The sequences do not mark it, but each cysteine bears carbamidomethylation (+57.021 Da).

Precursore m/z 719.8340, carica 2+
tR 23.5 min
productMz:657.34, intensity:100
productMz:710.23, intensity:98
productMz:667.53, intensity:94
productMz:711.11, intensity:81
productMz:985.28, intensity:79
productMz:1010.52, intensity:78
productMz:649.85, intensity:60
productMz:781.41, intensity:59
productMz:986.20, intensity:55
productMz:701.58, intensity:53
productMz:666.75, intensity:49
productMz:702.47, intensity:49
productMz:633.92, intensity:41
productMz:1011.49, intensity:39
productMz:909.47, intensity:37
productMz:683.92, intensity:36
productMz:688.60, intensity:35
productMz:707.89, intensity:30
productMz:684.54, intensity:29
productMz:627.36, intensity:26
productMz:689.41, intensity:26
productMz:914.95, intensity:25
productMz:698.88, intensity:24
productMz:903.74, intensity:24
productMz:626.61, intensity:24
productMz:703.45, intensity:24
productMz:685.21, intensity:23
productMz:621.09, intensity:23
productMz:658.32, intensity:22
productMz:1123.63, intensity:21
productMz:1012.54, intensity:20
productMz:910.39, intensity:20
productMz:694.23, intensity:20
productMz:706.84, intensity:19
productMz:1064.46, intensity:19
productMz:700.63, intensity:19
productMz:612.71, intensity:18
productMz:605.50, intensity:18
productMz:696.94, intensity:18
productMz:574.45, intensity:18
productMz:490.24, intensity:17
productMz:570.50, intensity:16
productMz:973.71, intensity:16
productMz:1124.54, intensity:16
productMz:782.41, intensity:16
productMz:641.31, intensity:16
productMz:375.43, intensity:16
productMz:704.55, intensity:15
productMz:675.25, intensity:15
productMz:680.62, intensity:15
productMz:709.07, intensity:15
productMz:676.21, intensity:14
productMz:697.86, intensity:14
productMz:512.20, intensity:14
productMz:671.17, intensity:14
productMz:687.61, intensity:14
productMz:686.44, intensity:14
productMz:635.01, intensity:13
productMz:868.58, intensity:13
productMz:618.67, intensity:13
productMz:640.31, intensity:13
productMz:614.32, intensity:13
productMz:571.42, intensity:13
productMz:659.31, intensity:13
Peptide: VSEITQCMDSLR - 90%
Modifications: only the fixed ones
Monoisotopic mass: 1437.6592 Da
Error: -4.0 ppm
Matched intensity: 20%
Cleavages seen: 6 of 11
Organism: Leishmania infantum
Peak labels: y3 at 375.43 | y4 at 490.24 | b5-H2O at 512.20 | b6-H2O at 640.31 | b6-NH3 at 641.31 | y6 at 781.41 | y6 isotope at 782.41 | y7 at 909.47 | y7 isotope at 910.39 | y8 at 1010.52 | y8 isotope at 1011.49 | b9 at 1064.46 | y9 at 1123.63 | y9 isotope at 1124.54

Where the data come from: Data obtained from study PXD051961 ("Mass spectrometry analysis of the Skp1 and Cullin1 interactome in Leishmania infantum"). Sample origin: Leishmania infantum. Experimental condition: material: promastigote cells; genotype: parental Cas9 T7 (untagged control); treatment: anti-myc pull-down, no bait (control); extract: anti-myc immunoprecipitate, on-bead tryptic digest. Enzyme used for proteolysis: trypsin. Spectra were recorded on LTQ Orbitrap Velos using CID fragmentation. MS2 resolution: low (0.5 m/z tolerance).